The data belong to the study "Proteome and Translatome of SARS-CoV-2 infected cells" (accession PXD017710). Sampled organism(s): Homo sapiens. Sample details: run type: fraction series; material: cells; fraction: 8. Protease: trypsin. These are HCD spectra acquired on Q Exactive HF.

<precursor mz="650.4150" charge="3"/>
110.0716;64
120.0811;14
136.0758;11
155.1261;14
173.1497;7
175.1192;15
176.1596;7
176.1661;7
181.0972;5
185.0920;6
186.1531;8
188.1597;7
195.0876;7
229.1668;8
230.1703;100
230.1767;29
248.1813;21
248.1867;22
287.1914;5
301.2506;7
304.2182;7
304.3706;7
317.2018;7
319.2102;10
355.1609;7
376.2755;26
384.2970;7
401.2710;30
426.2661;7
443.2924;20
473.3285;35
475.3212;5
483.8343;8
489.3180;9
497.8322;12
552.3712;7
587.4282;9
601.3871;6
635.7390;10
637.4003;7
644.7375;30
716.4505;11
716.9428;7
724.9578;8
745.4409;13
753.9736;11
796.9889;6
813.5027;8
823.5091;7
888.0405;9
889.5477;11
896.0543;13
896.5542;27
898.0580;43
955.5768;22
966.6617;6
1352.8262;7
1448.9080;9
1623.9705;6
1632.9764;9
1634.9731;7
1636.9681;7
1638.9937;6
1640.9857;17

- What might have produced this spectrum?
  1. (tmt)-GRPPK(tmt)PLGGGTPK(tmt) (99%)

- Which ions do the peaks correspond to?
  [(230.1703, "tag ion"), (473.3285, "y2"), (644.7375, "prec-NH3+++"), (376.2755, "y1"), (955.5768, "y8"), (443.2924, "b2"), (745.4409, "y6"), (497.8322, "b5++"), (753.9736, "y11++"), (489.3180, "b5-NH3++"), (426.2661, "b2-NH3"), (823.5091, "y12-NH3++"), (552.3712, "int(PPK(tmt))"), (637.4003, "b4"), (287.1914, "b1")]

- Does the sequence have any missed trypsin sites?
  No missed sites.